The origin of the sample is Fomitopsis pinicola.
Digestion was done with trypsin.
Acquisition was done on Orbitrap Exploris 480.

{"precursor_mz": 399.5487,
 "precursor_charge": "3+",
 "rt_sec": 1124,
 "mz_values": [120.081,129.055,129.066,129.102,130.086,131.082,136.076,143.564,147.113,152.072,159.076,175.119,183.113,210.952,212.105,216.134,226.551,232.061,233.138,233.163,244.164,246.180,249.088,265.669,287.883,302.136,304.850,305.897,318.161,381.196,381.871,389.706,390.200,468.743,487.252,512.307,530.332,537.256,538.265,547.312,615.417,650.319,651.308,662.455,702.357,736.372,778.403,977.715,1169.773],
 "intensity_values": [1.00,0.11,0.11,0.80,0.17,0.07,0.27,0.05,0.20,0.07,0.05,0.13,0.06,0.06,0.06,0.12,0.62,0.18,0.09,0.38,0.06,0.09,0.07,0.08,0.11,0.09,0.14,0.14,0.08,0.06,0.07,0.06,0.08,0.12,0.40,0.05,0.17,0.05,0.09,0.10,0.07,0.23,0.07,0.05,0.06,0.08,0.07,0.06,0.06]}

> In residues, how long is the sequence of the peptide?
10 residues.

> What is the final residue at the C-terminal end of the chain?
K, lysine.

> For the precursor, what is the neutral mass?
1195.624 Da [(m/z − 1.00728) × 3].

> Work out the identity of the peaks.
mz,ion
147.11,y1 +K
390.20,y3 +NE
487.25,y4 +P
650.32,y5 +Y
778.40,y6 +K
389.71,y6++
468.74,y8++ +AS
129.10,y1-H2O
130.09,y1-NH3
381.20,y6-NH3++
233.16,a2
131.08,int. AS-CO
159.08,int. AS
212.11,int. PN
216.13,int. SK
120.08,immonium F
136.08,immonium Y

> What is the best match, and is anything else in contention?
FIASKYPNEK (confidence 99%)

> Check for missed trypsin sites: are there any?
Count: 1. Location: after K5.